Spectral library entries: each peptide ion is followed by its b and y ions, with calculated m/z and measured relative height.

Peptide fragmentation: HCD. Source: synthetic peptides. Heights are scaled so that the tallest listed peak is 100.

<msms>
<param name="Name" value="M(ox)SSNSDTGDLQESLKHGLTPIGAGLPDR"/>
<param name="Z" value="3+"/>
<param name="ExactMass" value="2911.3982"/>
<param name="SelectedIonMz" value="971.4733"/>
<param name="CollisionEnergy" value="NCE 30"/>
<mz_values>175.119 235.075 322.107 387.199 436.150 448.253 500.283 523.182 557.304 628.341 638.209 652.359 685.363 798.447 880.986 895.500 996.547 1001.558 1087.582 1109.631 1138.106 1143.039 1166.653 1195.619 1296.157 1303.712 1431.807</mz_values>
<intensity_values>63 91 8 31 9 9 10 8 14 6 7 17 40 8 8 100 41 9 16 20 16 16 65 11 7 60 11</intensity_values>
<annotation>"y1+" "b2+" "b3+" "y3+" "b4+" "y9++" "y4+" "b5+" "y5+" "y6+" "b6+" "y13++" "y7+" "y8+" "y17++" "y9+" "y10+" "y19++" "y21++" "y11+" "y22++" "b22++" "y12+" "y23++" "y25++" "y13+" "y14+"</annotation>
</msms>

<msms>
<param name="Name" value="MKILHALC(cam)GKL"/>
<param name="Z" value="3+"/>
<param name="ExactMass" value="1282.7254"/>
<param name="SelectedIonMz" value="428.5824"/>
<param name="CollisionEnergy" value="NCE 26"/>
<mz_values>132.102 260.143 260.197 295.670 312.189 317.218 331.189 347.707 373.227 399.718 404.249 456.260 477.249 484.264 486.311 512.802 576.850 590.333 623.370 661.370 694.407 798.429 807.491 911.513 967.522</mz_values>
<intensity_values>20 13 5 2 16 7 4 9 6 48 4 32 26 3 3 90 100 21 5 31 4 21 2 9 2</intensity_values>
<annotation>"y1+" "b2+" "y2+" "y5++" "b5++" "y3+" "y6++" "b6++" "b3+" "y7++" "b7++" "y8++" "y4+" "b8++" "b4+" "y9++" "y10++" "y5+" "b5+" "y6+" "b6+" "y7+" "b7+" "y8+" "b8+"</annotation>
</msms>

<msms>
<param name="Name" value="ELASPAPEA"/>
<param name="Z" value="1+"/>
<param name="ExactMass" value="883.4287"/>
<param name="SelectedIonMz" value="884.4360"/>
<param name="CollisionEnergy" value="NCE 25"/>
<mz_values>219.098 243.134 314.171 316.150 387.187 401.203 484.240 498.256 569.293 571.272 642.309 666.346 755.393 795.388</mz_values>
<intensity_values>1 2 3 89 4 12 100 5 55 29 32 3 1 9</intensity_values>
<annotation>"y2+" "b2+" "b3+" "y3+" "y4+" "b4+" "y5+" "b5+" "b6+" "y6+" "y7+" "b7+" "y8+" "b8+"</annotation>
</msms>

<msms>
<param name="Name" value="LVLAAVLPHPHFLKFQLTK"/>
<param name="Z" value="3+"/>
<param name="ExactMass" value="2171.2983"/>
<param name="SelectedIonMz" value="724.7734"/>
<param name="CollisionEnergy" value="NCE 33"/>
<mz_values>147.113 213.160 248.160 326.244 361.245 397.281 468.318 489.303 629.869 636.372 698.398 746.925 764.466 803.467 853.001 888.520 924.038 980.580 1024.619 1258.731 1492.842</mz_values>
<intensity_values>18 100 9 25 11 8 10 3 29 11 11 67 4 26 19 38 48 51 11 60 23</intensity_values>
<annotation>"y1+" "b2+" "y2+" "b3+" "y3+" "b4+" "b5+" "y4+" "y10++" "y5+" "y11++" "y12++" "y6+" "y13++" "y14++" "y15++" "y16++" "y17++" "y8+" "y10+" "y12+"</annotation>
</msms>

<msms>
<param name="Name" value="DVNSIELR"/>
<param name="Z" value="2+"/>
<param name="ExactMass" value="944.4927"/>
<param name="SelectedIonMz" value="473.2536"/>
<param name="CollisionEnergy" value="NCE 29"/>
<mz_values>175.119 215.103 265.668 288.203 309.184 329.146 366.206 416.178 417.246 530.330 617.362 731.405</mz_values>
<intensity_values>7 25 1 16 1 5 1 3 23 19 34 100</intensity_values>
<annotation>"y1+" "b2+" "y4++" "y2+" "y5++" "b3+" "y6++" "b4+" "y3+" "y4+" "y5+" "y6+"</annotation>
</msms>

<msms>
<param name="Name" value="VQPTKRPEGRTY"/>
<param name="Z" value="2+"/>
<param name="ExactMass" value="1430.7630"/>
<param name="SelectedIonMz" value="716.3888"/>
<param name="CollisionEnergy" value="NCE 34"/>
<mz_values>228.134 496.251 503.775 575.328 602.825 722.347 936.526</mz_values>
<intensity_values>77 51 22 48 100 66 57</intensity_values>
<annotation>"b2+" "y4+" "y8++" "b10++" "y10++" "y6+" "b8+"</annotation>
</msms>

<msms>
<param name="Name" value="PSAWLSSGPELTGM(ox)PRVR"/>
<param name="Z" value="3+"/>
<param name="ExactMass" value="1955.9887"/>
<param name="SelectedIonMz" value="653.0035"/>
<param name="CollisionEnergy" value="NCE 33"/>
<mz_values>175.119 185.092 256.129 274.187 416.727 442.208 473.269 555.293 586.316 614.827 642.325 658.343 701.859 758.401 786.378 832.446 851.441 886.959 930.475</mz_values>
<intensity_values>28 34 60 2 2 28 7 13 10 47 2 32 100 82 75 3 36 33 46</intensity_values>
<annotation>"y1+" "b2+" "b3+" "y2+" "y7++" "b4+" "y8++" "b5+" "y10++" "y11++" "b6+" "y12++" "y13++" "y14++" "b8+" "y7+" "y15++" "y16++" "y17++"</annotation>
</msms>

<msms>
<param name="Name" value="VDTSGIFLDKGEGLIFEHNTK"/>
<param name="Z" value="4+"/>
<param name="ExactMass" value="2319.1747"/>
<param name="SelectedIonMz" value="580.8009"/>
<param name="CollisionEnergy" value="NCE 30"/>
<mz_values>147.113 215.103 248.160 250.135 314.656 316.150 362.203 388.190 444.732 499.262 501.274 529.785 534.282 573.288 583.305 621.000 622.817 628.305 640.007 660.328 669.018 686.865 702.700 741.043 744.378 775.373 800.920 874.454 888.457 930.996 959.507 1001.541 1003.023 1058.563 1244.627 1372.722</mz_values>
<intensity_values>10 78 6 2 2 7 13 30 25 30 7 7 2 3 17 6 10 29 19 3 29 15 35 26 28 85 37 100 29 9 37 3 27 9 8 2</intensity_values>
<annotation>"y1+" "b2+" "y2+" "y4++" "y5++" "b3+" "y3+" "y6++" "y7++" "y4+" "y8++" "y9++" "y14+++" "b6+" "y15+++" "y16+++" "y11++" "y5+" "y17+++" "b13++" "y18+++" "y12++" "y19+++" "y20+++" "y13++" "y6+" "y14++" "y15++" "y7+" "y16++" "y17++" "y8+" "y18++" "y9+" "y11+" "y12+"</annotation>
</msms>

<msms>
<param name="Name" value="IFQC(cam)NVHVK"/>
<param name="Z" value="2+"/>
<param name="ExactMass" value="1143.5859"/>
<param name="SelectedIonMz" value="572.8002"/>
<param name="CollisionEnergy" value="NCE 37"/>
<mz_values>147.113 246.181 261.160 383.240 389.218 442.724 482.309 516.258 596.352 756.382 884.441 1031.509</mz_values>
<intensity_values>49 41 24 100 2 8 24 5 32 96 45 35</intensity_values>
<annotation>"y1+" "y2+" "b2+" "y3+" "b3+" "y7++" "y4+" "y8++" "y5+" "y6+" "y7+" "y8+"</annotation>
</msms>